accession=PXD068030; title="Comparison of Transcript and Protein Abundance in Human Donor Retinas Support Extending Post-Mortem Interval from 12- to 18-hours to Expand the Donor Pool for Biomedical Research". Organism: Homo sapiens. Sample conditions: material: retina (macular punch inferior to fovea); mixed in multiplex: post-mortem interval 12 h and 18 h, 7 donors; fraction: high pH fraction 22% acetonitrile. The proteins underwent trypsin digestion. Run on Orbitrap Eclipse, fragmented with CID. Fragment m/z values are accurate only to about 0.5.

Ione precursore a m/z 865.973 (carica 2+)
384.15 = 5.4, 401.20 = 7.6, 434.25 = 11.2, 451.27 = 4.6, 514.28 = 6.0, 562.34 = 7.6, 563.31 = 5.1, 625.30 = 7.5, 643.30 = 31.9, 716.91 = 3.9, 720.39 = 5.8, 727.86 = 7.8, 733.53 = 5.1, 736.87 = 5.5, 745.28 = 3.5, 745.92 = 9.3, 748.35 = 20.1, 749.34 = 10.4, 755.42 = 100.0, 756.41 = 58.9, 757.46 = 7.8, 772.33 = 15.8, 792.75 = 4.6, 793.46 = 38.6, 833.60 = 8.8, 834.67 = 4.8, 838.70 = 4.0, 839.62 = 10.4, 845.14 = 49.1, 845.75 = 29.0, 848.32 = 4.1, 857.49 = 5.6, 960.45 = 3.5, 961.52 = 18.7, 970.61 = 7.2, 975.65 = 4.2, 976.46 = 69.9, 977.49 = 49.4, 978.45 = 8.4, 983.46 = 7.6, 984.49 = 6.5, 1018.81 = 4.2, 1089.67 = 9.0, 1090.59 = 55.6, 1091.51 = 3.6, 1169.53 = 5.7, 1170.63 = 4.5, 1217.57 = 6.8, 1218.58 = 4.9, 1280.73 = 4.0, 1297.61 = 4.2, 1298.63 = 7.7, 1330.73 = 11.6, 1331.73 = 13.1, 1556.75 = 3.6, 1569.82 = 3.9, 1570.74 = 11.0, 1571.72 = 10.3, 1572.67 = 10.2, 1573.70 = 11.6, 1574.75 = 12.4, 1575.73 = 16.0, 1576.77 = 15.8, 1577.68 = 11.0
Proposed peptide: (+304.21)-EQWLN(+0.98)GLALPER (95%)
PTMs: a TMTpro tag on the N-terminus and deamidation on N5; Calculated monoisotopic mass: 1729.9324 Da; Protein match: Spectrin beta chain, non-erythrocytic 2 (SPTBN2, O15020); Residues: 872-883; Measured neutral mass: 1729.931 Da; Order taken from the database: L4-N5, G6-A8, P10-E11
Fragment ions:
  384.15 y3-NH3
  401.20 y3
  434.25 b1
  514.28 y4
  562.34 b2
  720.39 a3
  748.35 b3
  749.34 b3 iso1
  755.42 y7
  756.41 y7 iso1
  833.60 a4
  976.46 b5
  977.49 b5 iso1
  983.46 y9
  1169.53 y10
  1170.63 y10 iso1
  1217.57 b8
  1218.58 b8 iso1
  1280.73 y11-NH3
  1297.61 y11
  1330.73 b9
  1556.75 b11